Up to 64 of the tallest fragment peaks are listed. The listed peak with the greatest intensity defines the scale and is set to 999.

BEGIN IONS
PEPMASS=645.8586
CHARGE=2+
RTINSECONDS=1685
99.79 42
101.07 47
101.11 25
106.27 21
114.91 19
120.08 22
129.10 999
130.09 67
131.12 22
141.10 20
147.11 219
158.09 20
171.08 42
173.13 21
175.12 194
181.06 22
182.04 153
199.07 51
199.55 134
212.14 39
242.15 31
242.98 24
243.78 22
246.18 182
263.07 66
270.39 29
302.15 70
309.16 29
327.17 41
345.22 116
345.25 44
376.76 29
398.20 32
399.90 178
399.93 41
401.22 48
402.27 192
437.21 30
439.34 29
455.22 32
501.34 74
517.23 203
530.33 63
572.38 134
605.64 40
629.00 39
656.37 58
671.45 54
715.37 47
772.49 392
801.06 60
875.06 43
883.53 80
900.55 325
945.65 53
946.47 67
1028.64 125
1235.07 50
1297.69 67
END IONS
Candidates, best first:
  DM[Oxidation]KQTVAVGVVK, firm, 99%
Modifications: oxidation on M2; Elemental formula: C55H99N15O18S; Theoretical neutral mass: 1289.7013 Da; Precursor mass error: +1.0 ppm; Bonds covered: 10 of 11; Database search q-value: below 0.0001; Taxon: Schistosoma mansoni
What each peak is:
147.11 y1+
246.18 y2+
345.25 y3+
402.27 y4+
501.34 y5+
572.38 y6+
671.45 y7+
772.49 y8+
900.55 y9+
1028.64 y10+
263.07 b2+
946.47 b9+
129.10 y1-H2O+
130.09 y1-NH3+
883.53 y9-NH3+
199.07 b2-CH4SO+
327.17 b3-CH4SO+
455.22 b4-CH4SO+
101.07 imm. Q
101.11 imm. K

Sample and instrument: Biological source: Schistosoma mansoni. The sample: material: esophageal fragment; time: adult, 45 days after mouse infection. Digestion enzyme: trypsin.